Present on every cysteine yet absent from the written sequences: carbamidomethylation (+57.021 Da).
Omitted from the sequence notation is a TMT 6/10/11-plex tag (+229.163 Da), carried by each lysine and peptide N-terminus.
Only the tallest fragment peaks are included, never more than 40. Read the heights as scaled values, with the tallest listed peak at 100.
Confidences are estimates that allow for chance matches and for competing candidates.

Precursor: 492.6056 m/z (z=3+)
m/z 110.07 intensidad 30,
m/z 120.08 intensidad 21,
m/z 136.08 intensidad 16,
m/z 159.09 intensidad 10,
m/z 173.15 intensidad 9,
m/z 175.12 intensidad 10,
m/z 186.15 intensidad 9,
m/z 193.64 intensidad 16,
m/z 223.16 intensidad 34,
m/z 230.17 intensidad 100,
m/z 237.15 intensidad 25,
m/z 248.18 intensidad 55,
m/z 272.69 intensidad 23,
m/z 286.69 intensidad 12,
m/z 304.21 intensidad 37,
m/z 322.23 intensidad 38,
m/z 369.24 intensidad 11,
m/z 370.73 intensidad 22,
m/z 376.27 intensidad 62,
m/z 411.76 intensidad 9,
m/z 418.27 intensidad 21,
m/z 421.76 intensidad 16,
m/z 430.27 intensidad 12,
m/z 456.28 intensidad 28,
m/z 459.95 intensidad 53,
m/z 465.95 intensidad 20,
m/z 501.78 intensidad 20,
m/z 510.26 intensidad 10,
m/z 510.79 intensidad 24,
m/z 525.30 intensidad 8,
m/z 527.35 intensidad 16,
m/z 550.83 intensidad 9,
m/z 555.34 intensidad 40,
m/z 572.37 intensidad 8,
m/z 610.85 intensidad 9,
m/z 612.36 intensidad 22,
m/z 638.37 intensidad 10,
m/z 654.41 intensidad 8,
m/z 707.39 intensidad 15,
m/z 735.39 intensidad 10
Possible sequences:
* RSVVS[Phospho]FDK (near certain)
PTMs: phosphorylation on S5; Chemical formula: C57[13C]8H109N14[15N]2O20P; Theoretical neutral mass: 1474.7951 Da; Explained intensity: 48%; Bond coverage: 5 of 7; Protein: Scaffold attachment factor B1 (SAFB, Q15424); Protein positions: 600-607; Taxon: Homo sapiens; Measured neutral mass: 1474.795 Da
Marked peaks:
- 120.08: imm(F)
- 193.64: b1++
- 230.17: tag ion
- 237.15: b2++
- 286.69: b3++
- 370.73: b5-H3PO4++
- 376.27: y1
- 456.28: b2-NH3
- 459.95: prec-H3PO4+++
- 501.78: b7-H3PO4++
- 555.34: b3-NH3
- 572.37: b3
- 638.37: y3
- 654.41: b4-NH3
- 707.39: y4-H3PO4

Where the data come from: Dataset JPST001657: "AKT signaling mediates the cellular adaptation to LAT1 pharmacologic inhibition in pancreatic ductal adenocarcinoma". The analysed material came from Homo sapiens. Proteins were proteolysed with trypsin. The mass spectrometer was Q Exactive.